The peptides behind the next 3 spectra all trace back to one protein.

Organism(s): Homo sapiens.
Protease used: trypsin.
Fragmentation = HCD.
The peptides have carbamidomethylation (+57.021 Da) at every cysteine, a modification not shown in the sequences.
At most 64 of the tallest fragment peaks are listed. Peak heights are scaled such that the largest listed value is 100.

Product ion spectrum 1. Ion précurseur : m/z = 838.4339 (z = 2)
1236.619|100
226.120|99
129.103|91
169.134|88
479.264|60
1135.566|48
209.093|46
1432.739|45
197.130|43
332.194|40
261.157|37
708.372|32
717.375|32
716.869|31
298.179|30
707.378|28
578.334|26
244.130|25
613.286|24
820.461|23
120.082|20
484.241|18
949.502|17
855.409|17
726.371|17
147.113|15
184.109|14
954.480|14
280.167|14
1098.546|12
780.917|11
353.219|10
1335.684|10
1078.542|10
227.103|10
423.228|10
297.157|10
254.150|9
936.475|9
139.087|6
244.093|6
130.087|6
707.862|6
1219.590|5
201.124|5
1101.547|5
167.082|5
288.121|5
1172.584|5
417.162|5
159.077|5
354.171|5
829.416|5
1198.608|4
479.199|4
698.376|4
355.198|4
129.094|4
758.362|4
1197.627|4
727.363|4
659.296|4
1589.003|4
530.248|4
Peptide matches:
1. DKPVTGEQ[+0.9840]IEVFANK, probability 0.99
Peak identities:
1236.619|100 (y11)
226.120|99 (b2-H2O)
129.103|91 (y1-H2O)
169.134|88 (int PV-CO)
479.264|60 (y4)
1135.566|48 (y10)
209.093|46 (?)
1432.739|45 (y13)
197.130|43 (int PV)
332.194|40 (y3)
261.157|37 (y2)
708.372|32 (?)
717.375|32 (y13^2 13C)
716.869|31 (y13^2)
298.179|30 (int PVT)
707.378|28 (y6)
578.334|26 (y5)
244.130|25 (b2)
613.286|24 (int PVTGEQ[+0.9840])
820.461|23 (y7)
120.082|20 (imm. F)
484.241|18 (int PVTGE)
949.502|17 (y8)
855.409|17 (?)
726.371|17 (?)
147.113|15 (y1)
184.109|14 (?)
954.480|14 (?)
280.167|14 (int PVT-H2O)
1098.546|12 (b10)
780.917|11 (y14^2)
353.219|10 (?)
1335.684|10 (y12)
1078.542|10 (y9)
227.103|10 (b2-NH3)
423.228|10 (b4-NH3)
297.157|10 (?)
254.150|9 (?)
936.475|9 (?)
139.087|6 (?)
244.093|6 (?)
130.087|6 (y1-NH3)
707.862|6 (y13-H2O^2)
1219.590|5 (y11-NH3)
201.124|5 (int VT)
1101.547|5 (?)
167.082|5 (?)
288.121|5 (int TGE)
1172.584|5 (?)
417.162|5 (int TGEQ[+0.9840])
159.077|5 (int TG)
354.171|5 (?)
829.416|5 (?)
1198.608|4 (?)
479.199|4 (?)
698.376|4 (?)
355.198|4 (int PVTG)
129.094|4 (?)
758.362|4 (?)
1197.627|4 (?)
727.363|4 (b7)
659.296|4 (?)
1589.003|4 (?)
530.248|4 (?)

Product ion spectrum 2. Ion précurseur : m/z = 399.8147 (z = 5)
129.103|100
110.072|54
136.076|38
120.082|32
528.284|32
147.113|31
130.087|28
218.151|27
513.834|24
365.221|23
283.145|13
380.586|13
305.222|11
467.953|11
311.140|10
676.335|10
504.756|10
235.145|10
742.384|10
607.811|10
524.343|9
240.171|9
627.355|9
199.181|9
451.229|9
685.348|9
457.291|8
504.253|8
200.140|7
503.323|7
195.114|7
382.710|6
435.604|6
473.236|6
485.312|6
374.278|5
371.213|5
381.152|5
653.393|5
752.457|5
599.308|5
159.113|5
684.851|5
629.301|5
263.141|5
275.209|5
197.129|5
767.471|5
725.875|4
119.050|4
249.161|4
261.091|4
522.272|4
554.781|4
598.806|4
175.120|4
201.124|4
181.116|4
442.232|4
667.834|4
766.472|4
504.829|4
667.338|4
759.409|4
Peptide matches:
1. KKMEELKTGGEHVYFAK, probability 0.99
Peak identities:
129.103|100 (b2^2)
110.072|54 (imm. H)
136.076|38 (imm. Y)
120.082|32 (imm. F)
528.284|32 (y4)
147.113|31 (y1)
130.087|28 (y1-NH3)
218.151|27 (y2)
513.834|24 (?)
365.221|23 (y3)
283.145|13 (int YF-CO)
380.586|13 (?)
305.222|11 (?)
467.953|11 (?)
311.140|10 (int YF)
676.335|10 (b12-NH3^2)
504.756|10 (?)
235.145|10 (int VY-CO)
742.384|10 (b6-NH3)
607.811|10 (b11-NH3^2)
524.343|9 (?)
240.171|9 (b2-NH3)
627.355|9 (y5)
199.181|9 (?)
451.229|9 (?)
685.348|9 (?)
457.291|8 (?)
504.253|8 (y9^2)
200.140|7 (y2-H2O)
503.323|7 (?)
195.114|7 (?)
382.710|6 (y6^2)
435.604|6 (?)
473.236|6 (?)
485.312|6 (?)
374.278|5 (?)
371.213|5 (b3-NH3)
381.152|5 (int GGEH)
653.393|5 (?)
752.457|5 (?)
599.308|5 (?)
159.113|5 (?)
684.851|5 (b12^2)
629.301|5 (b5-NH3)
263.141|5 (int VY)
275.209|5 (?)
197.129|5 (?)
767.471|5 (?)
725.875|4 (b13-NH3^2)
119.050|4 (?)
249.161|4 (?)
261.091|4 (int ME)
522.272|4 (?)
554.781|4 (y10^2)
598.806|4 (?)
175.120|4 (?)
201.124|4 (y2-NH3)
181.116|4 (?)
442.232|4 (?)
667.834|4 (?)
766.472|4 (?)
504.829|4 (?)
667.338|4 (?)
759.409|4 (b6)

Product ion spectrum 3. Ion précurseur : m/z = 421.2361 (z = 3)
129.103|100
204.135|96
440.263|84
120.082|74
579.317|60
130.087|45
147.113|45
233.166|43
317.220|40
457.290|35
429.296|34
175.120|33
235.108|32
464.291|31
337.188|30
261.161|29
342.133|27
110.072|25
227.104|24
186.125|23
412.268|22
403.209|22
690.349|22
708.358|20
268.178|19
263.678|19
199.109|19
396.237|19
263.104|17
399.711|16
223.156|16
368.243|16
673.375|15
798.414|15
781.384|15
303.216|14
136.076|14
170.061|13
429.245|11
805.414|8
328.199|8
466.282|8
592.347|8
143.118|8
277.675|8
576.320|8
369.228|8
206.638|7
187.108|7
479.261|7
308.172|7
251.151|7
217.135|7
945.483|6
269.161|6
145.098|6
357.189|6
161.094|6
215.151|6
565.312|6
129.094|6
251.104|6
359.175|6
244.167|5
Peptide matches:
1. KRTAPEDFLGK, probability 0.99
Peak identities:
129.103|100 (y1-H2O)
204.135|96 (y2)
440.263|84 (b4-NH3)
120.082|74 (imm. F)
579.317|60 (y5)
130.087|45 (y1-NH3)
147.113|45 (y1)
233.166|43 (int FL-CO)
317.220|40 (y3)
457.290|35 (b4)
429.296|34 (a4)
175.120|33 (?)
235.108|32 (int DF-CO)
464.291|31 (y4)
337.188|30 (?)
261.161|29 (int FL)
342.133|27 (int PED)
110.072|25 (?)
227.104|24 (int PE)
186.125|23 (y2-H2O)
412.268|22 (?)
403.209|22 (y7^2)
690.349|22 (y6-H2O)
708.358|20 (y6)
268.178|19 (b2-NH3)
263.678|19 (?)
199.109|19 (int PE-CO)
396.237|19 (?)
263.104|17 (int DF)
399.711|16 (b7^2)
223.156|16 (?)
368.243|16 (b3-H2O)
673.375|15 (?)
798.414|15 (b7)
781.384|15 (b7-NH3)
303.216|14 (?)
136.076|14 (?)
170.061|13 (?)
429.245|11 (?)
805.414|8 (y7)
328.199|8 (?)
466.282|8 (?)
592.347|8 (?)
143.118|8 (?)
277.675|8 (b5^2)
576.320|8 (?)
369.228|8 (b3-NH3)
206.638|7 (?)
187.108|7 (y2-NH3)
479.261|7 (?)
308.172|7 (?)
251.151|7 (?)
217.135|7 (?)
945.483|6 (b8)
269.161|6 (b5-NH3^2)
145.098|6 (?)
357.189|6 (?)
161.094|6 (?)
215.151|6 (?)
565.312|6 (?)
129.094|6 (?)
251.104|6 (?)
359.175|6 (?)
244.167|5 (?)

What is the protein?
THO complex subunit 1 (THOC1, Q96FV9).

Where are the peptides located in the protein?
KKMEELKTGGEHVYFAK (284-300), KRTAPEDFLGK (415-425), DKPVTGEQIEVFANK (566-580).

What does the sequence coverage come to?
43 of 657 residues; coverage 7%.